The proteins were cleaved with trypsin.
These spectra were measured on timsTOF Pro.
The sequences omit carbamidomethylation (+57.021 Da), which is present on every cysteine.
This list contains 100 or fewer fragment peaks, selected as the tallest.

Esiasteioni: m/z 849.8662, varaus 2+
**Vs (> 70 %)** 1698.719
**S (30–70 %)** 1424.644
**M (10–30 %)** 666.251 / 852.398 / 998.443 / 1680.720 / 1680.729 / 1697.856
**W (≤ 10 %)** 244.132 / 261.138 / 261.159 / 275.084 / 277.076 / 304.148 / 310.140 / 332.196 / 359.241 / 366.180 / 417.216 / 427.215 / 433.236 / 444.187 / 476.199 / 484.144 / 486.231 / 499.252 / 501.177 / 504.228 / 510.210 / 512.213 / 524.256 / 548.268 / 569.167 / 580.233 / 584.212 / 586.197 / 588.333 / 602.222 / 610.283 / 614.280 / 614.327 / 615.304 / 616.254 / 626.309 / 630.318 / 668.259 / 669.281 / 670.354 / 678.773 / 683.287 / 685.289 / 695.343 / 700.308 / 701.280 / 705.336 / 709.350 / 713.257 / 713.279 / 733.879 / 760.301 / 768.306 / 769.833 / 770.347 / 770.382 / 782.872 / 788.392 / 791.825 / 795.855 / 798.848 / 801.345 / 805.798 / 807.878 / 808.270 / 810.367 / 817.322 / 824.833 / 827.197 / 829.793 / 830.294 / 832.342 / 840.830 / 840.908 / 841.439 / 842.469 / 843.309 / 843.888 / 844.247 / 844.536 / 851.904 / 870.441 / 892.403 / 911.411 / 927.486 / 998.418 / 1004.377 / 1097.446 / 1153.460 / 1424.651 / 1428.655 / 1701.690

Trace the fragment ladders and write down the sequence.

The precursor appears at m/z 849.8662 with charge 2+; its neutral mass is 1697.718 Da.

With water plus a proton (19.018) as the starting point, the y ladder from the C-terminus reads:
y2 261.159: +242.141 = a gap that may be E + L/I, or K + N (this step gives no order)
y3 332.196: +71.037 = A
y4 433.236: +101.040 = T
y5 548.268: +115.032 = D
y6 695.343: +147.075 = F
y7 810.367: +115.024 = D
y8 911.411: +101.044 = T
y9 998.443: +87.032 = S
y? 1424.651: +426.208 = an unresolved gap
Step from the final y ion to the whole peptide (MH+): 274.07 = a gap that may be C(+57.02) + N (this step gives no order)

b series, read from the N-terminus, starting from a proton (1.007):
b2 275.084: +274.077 = a gap that may be C(+57.02) + N (this step gives no order)
b4 501.177: +226.093 = a gap that may be E + P (this step gives no order)
b5 602.222: +101.045 = T
b6 701.280: +99.058 = V

Result: [274.077][226.093]TVSTDFDTA[242.141], incomplete where a mass is shown.

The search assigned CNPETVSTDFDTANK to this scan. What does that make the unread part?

274.077 Da is C(+57.02)N, whose residues add up to 274.074.
226.093 Da is PE, whose residues add up to 226.095.
242.141 Da is NK, whose residues add up to 242.138.
Calculated mass 1697.720 Da; observed 1697.718 Da.

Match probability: 0.99
Peak assignments: 261.159 y2, 332.196 y3, 433.236 y4, 548.268 y5, 695.343 y6, 810.367 y7, 911.411 y8, 998.443 y9, 1424.651 y13, 275.084 b2, 501.177 b4, 602.222 b5, 701.280 b6, 244.132 y2-NH3, 484.144 b4-NH3, 584.212 b5-H2O, 683.287 b6-H2O, 1698.719 prec